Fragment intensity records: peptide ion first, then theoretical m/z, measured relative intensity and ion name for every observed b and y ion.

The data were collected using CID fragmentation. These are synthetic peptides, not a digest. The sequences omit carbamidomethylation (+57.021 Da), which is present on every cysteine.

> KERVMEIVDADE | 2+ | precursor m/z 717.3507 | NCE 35
258.145	1	b_2
263.087	7	y_2
334.124	3	y_3
387.202	2	b_6(2+)
414.246	2	b_3
443.744	5	b_7(2+)
449.151	5	y_4
493.279	11	b_8(2+)
513.314	3	b_4
548.220	6	y_5
550.792	45	b_9(2+)
586.311	18	b_10(2+)
643.824	100	b_11(2+)
653.303	7	y_11(2+)
661.304	3	y_6
773.397	12	b_6
790.346	1	y_7
886.482	21	b_7
921.387	1	y_8
985.550	35	b_8
1020.455	1	y_9
1100.577	14	b_9
1171.614	6	b_10
1176.557	3	y_10
1286.641	1	b_11
1305.599	3	y_11

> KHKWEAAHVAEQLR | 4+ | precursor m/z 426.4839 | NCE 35
132.090	1	b_3(3+)
175.119	1	y_1
194.117	1	b_4(3+)
197.632	1	b_3(2+)
208.634	1	y_3(2+)
237.131	1	b_5(3+)
260.810	1	b_6(3+)
266.161	1	b_2
273.156	1	y_4(2+)
284.489	1	b_7(3+)
288.203	2	y_2
290.671	1	b_4(2+)
308.674	2	y_5(2+)
330.175	2	b_8(3+)
332.186	1	y_9(3+)
355.193	1	b_5(2+)
358.208	6	y_6(2+)
363.198	5	b_9(3+)
375.200	1	y_10(3+)
386.877	6	b_10(3+)
390.711	1	b_6(2+)
416.262	5	y_3
426.738	1	y_7(2+)
429.891	1	b_11(3+)
437.226	1	y_11(3+)
462.257	1	y_8(2+)
472.577	3	b_12(3+)
494.759	16	b_8(2+)
497.775	5	y_9(2+)
510.272	1	b_13(3+)
525.611	100	y_13(3+)
544.293	3	b_9(2+)
545.304	17	y_4
562.296	2	y_10(2+)
579.812	1	b_10(2+)
580.335	1	b_4
616.341	17	y_5
644.333	1	b_11(2+)
655.336	5	y_11(2+)
708.363	1	b_12(2+)
709.378	1	b_5
715.410	2	y_6
719.383	3	y_12(2+)
780.415	1	b_6
787.913	1	y_13(2+)
851.452	1	b_7
852.469	1	y_7
923.506	1	y_8
988.511	1	b_8
994.543	1	y_9
1123.585	1	y_10

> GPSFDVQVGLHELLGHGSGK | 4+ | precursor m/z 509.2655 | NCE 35
147.113	1	y_1
155.081	16	b_2
174.598	1	y_4(2+)
204.134	1	y_2
219.122	1	y_7(3+)
242.114	9	b_3
243.127	4	y_5(2+)
271.638	2	y_6(2+)
291.166	1	y_3
328.180	2	y_7(2+)
345.517	9	y_10(3+)
348.188	8	y_4
383.212	4	y_11(3+)
389.182	7	b_4
402.219	24	y_12(3+)
435.242	22	y_13(3+)
449.243	12	y_9(2+)
485.247	5	y_5
504.209	2	b_5
510.951	2	y_15(3+)
517.773	16	y_10(2+)
542.268	9	y_6
562.958	6	b_16(3+)
574.315	8	y_11(2+)
598.316	100	y_17(3+)
602.825	85	y_12(2+)
603.277	85	b_6
610.976	1	b_18(3+)
629.983	3	b_19(3+)
652.359	85	y_13(2+)
655.352	10	y_7
659.678	2	y_19(3+)
690.351	3	b_13(2+)
716.389	55	y_14(2+)
731.336	7	b_7
768.436	3	y_8
823.436	84	y_16(2+)
830.404	3	b_8
872.444	1	b_17(2+)
887.426	2	b_9
897.479	6	y_9
915.960	1	b_18(2+)
1000.510	1	b_10
1034.538	1	y_10

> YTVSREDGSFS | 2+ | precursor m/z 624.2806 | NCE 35
253.118	42	y_2
265.118	23	b_2
304.164	1	b_5(2+)
340.150	4	y_3
364.187	2	b_3
368.685	1	b_6(2+)
397.172	11	y_4
399.175	1	y_7(2+)
426.198	5	b_7(2+)
451.219	5	b_4
454.709	3	b_8(2+)
492.225	23	y_9(2+)
498.225	11	b_9(2+)
512.199	10	y_5
542.749	4	y_10(2+)
571.759	99	b_10(2+)
607.320	23	b_5
641.241	8	y_6
736.362	20	b_6
797.342	22	y_7
851.389	46	b_7
884.374	58	y_8
908.411	21	b_8
983.443	69	y_9
995.443	100	b_9
1084.491	4	y_10
1142.511	10	b_10

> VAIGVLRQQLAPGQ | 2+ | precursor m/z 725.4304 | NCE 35
204.098	1	y_2
284.197	1	b_3
301.151	42	y_3
341.218	1	b_4
355.240	1	b_7(2+)
372.188	12	y_4
419.269	1	b_8(2+)
440.287	1	b_5
449.249	1	y_8(2+)
483.298	1	b_9(2+)
485.272	2	y_5
539.840	1	b_10(2+)
553.371	2	b_6
555.325	1	y_10(2+)
575.359	2	b_11(2+)
583.836	1	y_11(2+)
613.330	1	y_6
640.378	2	y_12(2+)
652.396	8	b_13(2+)
675.896	1	y_13(2+)
709.472	2	b_7
741.389	1	y_7
837.531	2	b_8
897.490	2	y_8
965.589	4	b_9
1010.574	2	y_9
1078.673	20	b_10
1109.643	1	y_10
1149.710	100	b_11
1166.664	1	y_11
1246.763	1	b_12
1279.748	1	y_12
1303.784	1	b_13

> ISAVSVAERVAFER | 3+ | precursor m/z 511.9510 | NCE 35
175.119	1	y_1
201.123	7	b_2
226.119	1	y_3(2+)
272.160	1	b_3
304.162	1	y_2
311.171	1	y_5(2+)
371.229	3	b_4
389.222	1	y_6(2+)
451.230	3	y_3
453.743	2	y_7(2+)
457.259	5	b_9(2+)
458.261	1	b_5
489.262	4	y_8(2+)
506.793	1	b_10(2+)
522.267	3	y_4
538.796	7	y_9(2+)
542.311	1	b_11(2+)
557.329	1	b_6
582.312	37	y_10(2+)
615.846	1	b_12(2+)
621.336	1	y_5
628.366	1	b_7
631.846	23	y_11(2+)
667.365	100	y_12(2+)
680.367	1	b_13(2+)
710.881	52	y_13(2+)
757.409	1	b_8
777.437	1	y_6
913.510	1	b_9